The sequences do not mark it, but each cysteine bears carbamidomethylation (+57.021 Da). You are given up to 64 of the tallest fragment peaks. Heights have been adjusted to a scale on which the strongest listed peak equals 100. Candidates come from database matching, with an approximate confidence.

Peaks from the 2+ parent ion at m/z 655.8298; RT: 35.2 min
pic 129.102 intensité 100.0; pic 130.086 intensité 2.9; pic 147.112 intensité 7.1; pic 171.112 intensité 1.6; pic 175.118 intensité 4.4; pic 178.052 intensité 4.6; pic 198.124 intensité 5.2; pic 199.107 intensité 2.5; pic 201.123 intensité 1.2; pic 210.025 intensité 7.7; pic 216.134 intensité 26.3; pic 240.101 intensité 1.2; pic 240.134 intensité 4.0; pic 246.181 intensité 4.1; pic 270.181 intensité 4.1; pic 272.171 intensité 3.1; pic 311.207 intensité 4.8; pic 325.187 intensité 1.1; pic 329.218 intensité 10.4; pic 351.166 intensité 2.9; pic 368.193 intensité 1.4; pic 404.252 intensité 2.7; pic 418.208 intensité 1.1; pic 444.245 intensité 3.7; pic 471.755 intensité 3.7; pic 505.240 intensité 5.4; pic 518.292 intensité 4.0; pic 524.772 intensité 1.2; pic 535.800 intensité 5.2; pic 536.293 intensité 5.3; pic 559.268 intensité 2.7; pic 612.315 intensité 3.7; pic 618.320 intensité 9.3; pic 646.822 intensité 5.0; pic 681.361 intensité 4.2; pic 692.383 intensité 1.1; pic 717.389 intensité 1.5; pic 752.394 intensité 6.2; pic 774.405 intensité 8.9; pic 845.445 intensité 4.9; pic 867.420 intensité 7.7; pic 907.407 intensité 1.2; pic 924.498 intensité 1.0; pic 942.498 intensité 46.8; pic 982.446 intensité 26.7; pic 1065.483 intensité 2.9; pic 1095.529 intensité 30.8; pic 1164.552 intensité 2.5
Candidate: SKIDDAYNSAVK
Probability correct: 90%
Mods: none
Elemental formula: C56H91N15O21
Precursor mass error: -4.8 ppm
Matched intensity: 67%
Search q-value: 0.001
Source protein: Dipeptide/oligopeptide ABC transporter periplasmic protein (RAM_41245, A0A9R0P5V1)
Protein's organism: Amycolatopsis mediterranei
Precursor neutral mass: 1309.645 Da
Specificity: one end was not made by the enzyme
Order not shown by the fragments: S9-A10
Annotation: 129.102 = y1-H2O | 1095.529 = y10 | 982.446 = y9 | 216.134 = b2 | 329.218 = b3 | 867.420 = y8 | 147.112 = y1 | 752.394 = y7 | 198.124 = b2-H2O | 646.822 = p-H2O++ | 311.207 = b3-H2O | 681.361 = y6 | 246.181 = y2 | 518.292 = y5 | 612.315 = y11++ | 444.245 = b4 | 130.086 = y1-NH3 | 1065.483 = b10 | 404.252 = y4 | 559.268 = b5 | 1164.552 = b11 | 199.107 = b2-NH3 | 171.112 = AV internal | 907.407 = b8

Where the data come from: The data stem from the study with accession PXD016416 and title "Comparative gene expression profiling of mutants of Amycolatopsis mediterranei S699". Biological source: Amycolatopsis mediterranei S699. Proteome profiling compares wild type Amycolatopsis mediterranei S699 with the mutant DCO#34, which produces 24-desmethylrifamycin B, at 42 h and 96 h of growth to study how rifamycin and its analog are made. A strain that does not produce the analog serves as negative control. Conditions of this sample: material: cells. Proteolysis was carried out with trypsin. The instrument used was Q Exactive.